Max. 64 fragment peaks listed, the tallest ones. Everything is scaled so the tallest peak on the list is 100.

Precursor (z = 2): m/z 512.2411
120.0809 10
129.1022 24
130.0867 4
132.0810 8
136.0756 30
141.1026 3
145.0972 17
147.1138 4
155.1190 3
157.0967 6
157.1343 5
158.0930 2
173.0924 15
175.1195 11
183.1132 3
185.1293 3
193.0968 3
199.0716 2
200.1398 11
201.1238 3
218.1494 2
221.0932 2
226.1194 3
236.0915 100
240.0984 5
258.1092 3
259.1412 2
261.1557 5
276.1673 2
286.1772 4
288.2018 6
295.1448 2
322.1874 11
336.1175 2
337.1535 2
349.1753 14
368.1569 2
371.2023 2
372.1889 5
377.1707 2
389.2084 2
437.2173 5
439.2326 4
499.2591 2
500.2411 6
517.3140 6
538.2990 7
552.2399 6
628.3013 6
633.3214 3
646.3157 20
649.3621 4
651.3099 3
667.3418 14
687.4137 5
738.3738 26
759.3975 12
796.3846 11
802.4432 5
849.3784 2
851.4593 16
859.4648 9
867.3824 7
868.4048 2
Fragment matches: 175.12 -> y1, 322.19 -> y2, 437.22 -> y3, 552.24 -> y4, 651.31 -> y5, 867.38 -> y7, 157.10 -> b2, 158.09 -> y1-NH3, 129.10 -> a2, 120.08 -> imm. F
Candidate sequences:
* GVESVDDFR	99%
Precursor mass error: +0.7 ppm
Matched intensity: 16%
Bond coverage: 6 of 8
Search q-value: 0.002

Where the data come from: Digestion: trypsin. Recorded with HCD fragmentation (instrument: Q Exactive HF).